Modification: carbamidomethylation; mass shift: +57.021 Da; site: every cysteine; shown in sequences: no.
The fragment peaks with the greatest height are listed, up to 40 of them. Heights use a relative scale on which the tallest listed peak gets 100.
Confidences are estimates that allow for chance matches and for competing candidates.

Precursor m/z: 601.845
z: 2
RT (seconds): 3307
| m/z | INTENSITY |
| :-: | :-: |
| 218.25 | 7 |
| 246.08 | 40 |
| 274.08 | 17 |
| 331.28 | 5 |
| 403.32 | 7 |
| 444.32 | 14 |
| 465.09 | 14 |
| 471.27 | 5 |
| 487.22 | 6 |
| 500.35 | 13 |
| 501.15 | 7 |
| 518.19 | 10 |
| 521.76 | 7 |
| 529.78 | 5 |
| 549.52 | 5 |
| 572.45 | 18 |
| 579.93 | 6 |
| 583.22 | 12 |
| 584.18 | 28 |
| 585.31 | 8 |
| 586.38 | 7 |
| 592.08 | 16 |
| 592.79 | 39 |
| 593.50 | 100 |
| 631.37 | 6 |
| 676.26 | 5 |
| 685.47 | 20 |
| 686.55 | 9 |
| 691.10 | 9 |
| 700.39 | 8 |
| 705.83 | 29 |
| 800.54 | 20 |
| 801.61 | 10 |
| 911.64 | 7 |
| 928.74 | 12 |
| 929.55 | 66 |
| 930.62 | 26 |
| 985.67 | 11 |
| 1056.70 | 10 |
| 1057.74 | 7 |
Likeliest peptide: CIEDLKLLAK, probability 0.99
Molecular formula: C53H95N13O16S
Calculated monoisotopic mass: 1201.6740 Da
Explained intensity: 55%
Protein match: ATP synthase peripheral stalk subunit b, mitochondrial (Atp5pb, Q9CQQ7)
Species: Mus musculus
Ions assigned: y(8) (929.55), a(2) (246.08), p-H2O 2+ (592.79), y(8) 13C (930.62), y(7) (800.54), y(6) (685.47), y(5) (572.45), b(2) (274.08), y(4) (444.32), b(8) (985.67), y(7) 13C (801.61), b(9) (1056.70), b(4) (518.19), y(6) 13C (686.55), b(9) 13C (1057.74), y(2) (218.25), y(9) 2+ (521.76), y(8)-H2O (911.64), b(3) (403.32), b(5) (631.37), y(3) (331.28)

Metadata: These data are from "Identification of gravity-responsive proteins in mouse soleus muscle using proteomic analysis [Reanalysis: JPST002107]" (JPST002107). The sample originates from Mus musculus. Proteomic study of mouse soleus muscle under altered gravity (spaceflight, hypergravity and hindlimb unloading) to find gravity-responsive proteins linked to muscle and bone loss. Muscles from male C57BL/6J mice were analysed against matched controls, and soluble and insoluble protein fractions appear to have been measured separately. The digestion used trypsin. Spectra were recorded on LTQ Orbitrap Elite using CID fragmentation. The fragment scans are low resolution (about ±0.5 m/z).